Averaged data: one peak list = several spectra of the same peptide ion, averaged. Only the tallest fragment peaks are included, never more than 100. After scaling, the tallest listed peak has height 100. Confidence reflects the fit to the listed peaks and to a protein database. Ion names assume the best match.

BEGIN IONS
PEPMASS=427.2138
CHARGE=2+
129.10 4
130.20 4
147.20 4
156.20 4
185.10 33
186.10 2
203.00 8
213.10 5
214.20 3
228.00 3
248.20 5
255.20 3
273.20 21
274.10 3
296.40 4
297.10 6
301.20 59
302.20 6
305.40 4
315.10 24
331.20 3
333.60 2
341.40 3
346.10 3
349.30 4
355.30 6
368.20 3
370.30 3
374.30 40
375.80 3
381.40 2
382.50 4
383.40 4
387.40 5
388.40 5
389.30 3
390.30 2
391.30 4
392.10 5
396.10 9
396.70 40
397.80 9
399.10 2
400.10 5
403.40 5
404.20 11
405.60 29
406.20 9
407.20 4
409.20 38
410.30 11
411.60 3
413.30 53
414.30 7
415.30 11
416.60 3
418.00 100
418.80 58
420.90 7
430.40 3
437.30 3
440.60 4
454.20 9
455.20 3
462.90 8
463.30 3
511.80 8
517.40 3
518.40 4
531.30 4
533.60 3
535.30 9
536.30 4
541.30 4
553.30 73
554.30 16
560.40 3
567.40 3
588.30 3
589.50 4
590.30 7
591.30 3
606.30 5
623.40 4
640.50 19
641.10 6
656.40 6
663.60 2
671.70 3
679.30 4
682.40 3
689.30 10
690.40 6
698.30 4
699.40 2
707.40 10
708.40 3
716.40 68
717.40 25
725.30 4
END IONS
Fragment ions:
129.10 → y1-H2O
147.20 → y1
248.20 → y2
273.20 → a2
301.20 → b2
406.20 → y4
418.00 → precursor-H2O 2+
531.30 → b4-H2O
535.30 → y5-H2O
553.30 → y5
554.30 → y5 isotope
588.30 → b5-H2O
606.30 → b5
689.30 → b6-H2O
707.40 → b6
708.40 → b6 isotope
716.40 → y6
717.40 → y6 isotope
Top hit: HYFTGTK (almost certain)
Molecular formula: C40H56N10O11
Source protein: ADP-ribosylation factor 6 (arf6, Q9Y7Z2)
Residues: 84-90
Species: Schizosaccharomyces pombe

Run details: The origin of the sample is Schizosaccharomyces pombe. The experiment used CID for fragmentation. The fragment scans are low resolution (about ±0.5 m/z).